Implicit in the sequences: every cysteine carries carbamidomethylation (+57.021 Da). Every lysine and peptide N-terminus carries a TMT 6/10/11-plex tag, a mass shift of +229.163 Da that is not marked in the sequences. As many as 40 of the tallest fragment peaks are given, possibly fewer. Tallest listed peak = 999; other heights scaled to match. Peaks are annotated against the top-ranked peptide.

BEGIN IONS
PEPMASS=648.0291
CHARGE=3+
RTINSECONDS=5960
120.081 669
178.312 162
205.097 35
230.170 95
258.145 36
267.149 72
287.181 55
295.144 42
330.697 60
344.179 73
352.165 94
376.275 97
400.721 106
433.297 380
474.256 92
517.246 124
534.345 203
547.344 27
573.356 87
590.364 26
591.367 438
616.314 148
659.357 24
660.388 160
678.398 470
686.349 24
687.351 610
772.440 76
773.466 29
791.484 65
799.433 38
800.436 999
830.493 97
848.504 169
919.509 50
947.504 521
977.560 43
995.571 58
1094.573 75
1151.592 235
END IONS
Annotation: [(800.436, "b(6)"), (120.081, "immonium F"), (687.351, "b(5)"), (947.504, "b(7)"), (678.398, "y(5)"), (591.367, "y(4)"), (433.297, "y(2)"), (1151.592, "b(9)"), (534.345, "y(3)"), (848.504, "y(7)"), (660.388, "y(5)-H2O"), (616.314, "b(4)"), (517.246, "b(3)"), (830.493, "y(7)-H2O"), (376.275, "y(1)"), (230.170, "tag ion"), (352.165, "internal-FFG"), (573.356, "y(4)-H2O"), (772.440, "a(6)"), (1094.573, "b(8)"), (267.149, "internal-FF-CO"), (791.484, "y(6)"), (330.697, "y(5)-H2O++"), (995.571, "y(8)"), (287.181, "y(4)-H2O++"), (919.509, "a(7)"), (977.560, "y(8)-H2O"), (295.144, "internal-FF"), (258.145, "internal-GLS"), (205.097, "internal-FG"), (773.466, "y(6)-H2O"), (659.357, "a(5)")]
Possible sequences:
1. DGDVALFFGLSGTGK 0.99
Error: +2.1 ppm; Intensity explained: 92%; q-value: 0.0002; Observed mass: 1941.065 Da

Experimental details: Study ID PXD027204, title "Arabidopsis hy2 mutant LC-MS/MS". In terms of species, the sample is from Arabidopsis thaliana. Proteins were subjected to digestion with trypsin. Instrument and fragmentation method: Orbitrap Fusion Lumos, HCD.